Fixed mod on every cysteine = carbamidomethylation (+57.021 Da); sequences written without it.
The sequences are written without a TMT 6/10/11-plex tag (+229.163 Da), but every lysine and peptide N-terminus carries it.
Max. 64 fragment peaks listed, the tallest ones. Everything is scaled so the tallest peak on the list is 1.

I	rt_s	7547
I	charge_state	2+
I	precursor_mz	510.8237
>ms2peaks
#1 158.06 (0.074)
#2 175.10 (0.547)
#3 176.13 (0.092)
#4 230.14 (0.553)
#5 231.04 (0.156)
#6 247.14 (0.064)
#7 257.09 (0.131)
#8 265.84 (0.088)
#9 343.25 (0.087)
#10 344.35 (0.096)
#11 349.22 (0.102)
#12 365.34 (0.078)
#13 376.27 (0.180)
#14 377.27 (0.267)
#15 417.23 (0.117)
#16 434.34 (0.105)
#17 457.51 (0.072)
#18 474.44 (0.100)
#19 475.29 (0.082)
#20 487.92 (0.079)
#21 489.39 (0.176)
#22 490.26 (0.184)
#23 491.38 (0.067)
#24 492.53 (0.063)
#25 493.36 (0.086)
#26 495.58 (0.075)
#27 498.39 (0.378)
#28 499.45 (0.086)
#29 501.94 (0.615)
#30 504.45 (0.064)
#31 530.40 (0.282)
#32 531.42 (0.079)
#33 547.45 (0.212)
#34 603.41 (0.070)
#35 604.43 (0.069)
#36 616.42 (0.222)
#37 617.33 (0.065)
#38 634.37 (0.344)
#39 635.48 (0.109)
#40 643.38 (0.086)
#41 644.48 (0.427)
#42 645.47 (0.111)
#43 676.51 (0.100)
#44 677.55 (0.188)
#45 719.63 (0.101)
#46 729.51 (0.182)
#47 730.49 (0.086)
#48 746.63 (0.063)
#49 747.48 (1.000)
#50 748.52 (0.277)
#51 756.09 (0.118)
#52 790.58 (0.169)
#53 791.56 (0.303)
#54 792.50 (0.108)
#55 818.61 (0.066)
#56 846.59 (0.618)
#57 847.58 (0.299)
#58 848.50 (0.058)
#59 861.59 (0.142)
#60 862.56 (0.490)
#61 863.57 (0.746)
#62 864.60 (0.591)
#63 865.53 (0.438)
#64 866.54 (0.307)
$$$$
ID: LFGLSVR
Probability correct: 80%
Peak identities:
y1-NH3 158.06
y1 175.10
y2-NH3 or y5-H2O 2+ 257.09
b1 343.25
y4 474.44
b2 490.26
b2 isotope 491.38
precursor-H2O 2+ 501.94
b3 547.45
b5-H2O 729.51
b5-H2O isotope 730.49
b5 747.48
b5 isotope 748.52
a6 818.61
b6 846.59
b6 isotope 847.58

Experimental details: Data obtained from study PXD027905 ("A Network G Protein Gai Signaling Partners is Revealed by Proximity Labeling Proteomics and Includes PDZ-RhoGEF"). Organism: Homo sapiens. The digestion used trypsin. Spectra from Orbitrap Fusion, fragmentation method CID. The fragment scans are low resolution (about ±0.5 m/z).